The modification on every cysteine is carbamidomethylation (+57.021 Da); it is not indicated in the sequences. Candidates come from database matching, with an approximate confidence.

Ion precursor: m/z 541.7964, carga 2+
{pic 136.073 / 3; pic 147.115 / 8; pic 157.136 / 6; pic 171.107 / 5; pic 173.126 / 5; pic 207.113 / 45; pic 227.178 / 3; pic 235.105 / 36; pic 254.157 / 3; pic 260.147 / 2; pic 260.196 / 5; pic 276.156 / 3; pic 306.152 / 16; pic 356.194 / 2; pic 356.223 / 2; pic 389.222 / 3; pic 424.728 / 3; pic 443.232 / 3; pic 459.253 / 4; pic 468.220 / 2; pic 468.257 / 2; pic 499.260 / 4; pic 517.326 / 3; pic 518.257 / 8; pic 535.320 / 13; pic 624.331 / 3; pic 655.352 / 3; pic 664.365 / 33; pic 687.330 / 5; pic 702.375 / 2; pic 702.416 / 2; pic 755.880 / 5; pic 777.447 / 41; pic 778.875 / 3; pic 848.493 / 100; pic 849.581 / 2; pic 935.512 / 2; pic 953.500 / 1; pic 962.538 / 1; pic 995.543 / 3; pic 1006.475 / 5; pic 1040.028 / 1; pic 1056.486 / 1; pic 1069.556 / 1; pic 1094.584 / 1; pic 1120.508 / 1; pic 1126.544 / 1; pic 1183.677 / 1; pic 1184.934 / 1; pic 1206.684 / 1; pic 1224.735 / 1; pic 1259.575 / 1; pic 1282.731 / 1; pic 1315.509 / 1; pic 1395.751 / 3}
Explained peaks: y(1) +K (147.12), y(2) +I (260.20), y(4) +QF (535.32), y(5) +E (664.37), y(6) +L (777.45), y(6)++ (389.22), y(7) +A (848.49), y(8) +F (995.54), b(2) +SF (235.11), a(2) (207.11), int. LEQF (518.26)
Rank 1: SFALEQFIK
Assignment confidence: strong
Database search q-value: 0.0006; Residues the ladder does not order: Q6-F7

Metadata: Digested with trypsin. Mass spectrometer used: TripleTOF 6600+.